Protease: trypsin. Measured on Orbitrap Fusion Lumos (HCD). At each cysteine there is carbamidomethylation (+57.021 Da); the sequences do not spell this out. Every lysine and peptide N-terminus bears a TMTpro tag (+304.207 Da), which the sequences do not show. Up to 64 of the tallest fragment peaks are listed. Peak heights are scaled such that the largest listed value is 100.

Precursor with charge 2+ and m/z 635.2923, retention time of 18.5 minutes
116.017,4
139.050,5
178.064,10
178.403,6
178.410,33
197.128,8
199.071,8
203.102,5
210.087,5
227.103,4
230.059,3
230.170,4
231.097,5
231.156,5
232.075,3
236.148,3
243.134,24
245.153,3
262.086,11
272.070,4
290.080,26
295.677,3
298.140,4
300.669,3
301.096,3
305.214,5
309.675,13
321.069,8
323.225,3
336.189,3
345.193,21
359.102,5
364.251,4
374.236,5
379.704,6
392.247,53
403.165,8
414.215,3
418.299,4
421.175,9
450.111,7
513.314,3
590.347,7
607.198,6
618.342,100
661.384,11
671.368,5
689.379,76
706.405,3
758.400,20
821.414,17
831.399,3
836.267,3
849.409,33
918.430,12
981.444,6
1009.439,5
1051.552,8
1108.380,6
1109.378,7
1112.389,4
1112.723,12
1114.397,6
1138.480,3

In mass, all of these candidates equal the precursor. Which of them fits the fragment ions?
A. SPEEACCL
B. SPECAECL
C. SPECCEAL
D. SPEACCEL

D
Matching b and y ions: 3 for A, 5 for B, 3 for C and 7 for D.

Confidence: very high, 99%
What each peak is: int(PE) (227.103) | int(AC) (232.075) | y2-18 (243.134) | int(CE-28) (262.086) | int(CE-18) (272.070) | int(CE) (290.080) | int(PEA) (298.140) | whole tag (305.214) | int(CC) (321.069) | a1 (364.251) | b1 (392.247) | y3-18 (403.165) | y3 (421.175) | int(CCE) (450.111) | a3 (590.347) | b3 (618.342) | a4 (661.384) | b4-18 (671.368) | b4 (689.379) | a5 (821.414) | b5-18 (831.399) | b5 (849.409) | a6 (981.444) | b6 (1009.439) | b7 (1138.480)